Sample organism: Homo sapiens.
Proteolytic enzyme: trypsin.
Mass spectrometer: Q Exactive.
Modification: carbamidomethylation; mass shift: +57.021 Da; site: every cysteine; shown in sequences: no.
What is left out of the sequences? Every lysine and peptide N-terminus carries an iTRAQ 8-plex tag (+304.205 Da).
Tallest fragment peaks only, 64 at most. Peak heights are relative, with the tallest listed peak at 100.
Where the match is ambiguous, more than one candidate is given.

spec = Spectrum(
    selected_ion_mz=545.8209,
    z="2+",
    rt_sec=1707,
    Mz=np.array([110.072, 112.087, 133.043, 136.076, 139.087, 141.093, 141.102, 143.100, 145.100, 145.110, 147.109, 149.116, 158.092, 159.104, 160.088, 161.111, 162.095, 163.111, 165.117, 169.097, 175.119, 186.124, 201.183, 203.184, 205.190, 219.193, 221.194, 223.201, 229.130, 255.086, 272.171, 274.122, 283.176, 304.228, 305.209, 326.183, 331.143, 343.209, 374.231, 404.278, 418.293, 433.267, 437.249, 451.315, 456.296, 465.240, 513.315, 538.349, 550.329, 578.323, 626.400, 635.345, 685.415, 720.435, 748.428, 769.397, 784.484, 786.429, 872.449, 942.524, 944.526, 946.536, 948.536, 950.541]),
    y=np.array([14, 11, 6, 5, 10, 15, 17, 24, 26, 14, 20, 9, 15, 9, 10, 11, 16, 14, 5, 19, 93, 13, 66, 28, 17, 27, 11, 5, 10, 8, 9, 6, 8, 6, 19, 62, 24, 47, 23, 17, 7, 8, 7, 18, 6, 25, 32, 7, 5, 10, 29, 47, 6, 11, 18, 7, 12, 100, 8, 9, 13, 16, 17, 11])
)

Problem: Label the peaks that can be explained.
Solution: 175.119 y(1) +R, 343.209 y(3) +PA, 456.296 y(4) +I, 513.315 y(5) +G, 626.400 y(6) +L, 465.240 b(1) +C, 578.323 b(2) +L, 635.345 b(3) +G, 748.428 b(4) +I, 158.092 y(1)-NH3, 229.130 y(2)-NH3, 326.183 y(3)-NH3, 437.249 a(1), 550.329 a(2), 720.435 a(4), 112.087 immonium R-NH3, 133.043 immonium C(cam)

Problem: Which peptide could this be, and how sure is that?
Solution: CLGIPAR (prob. 98%)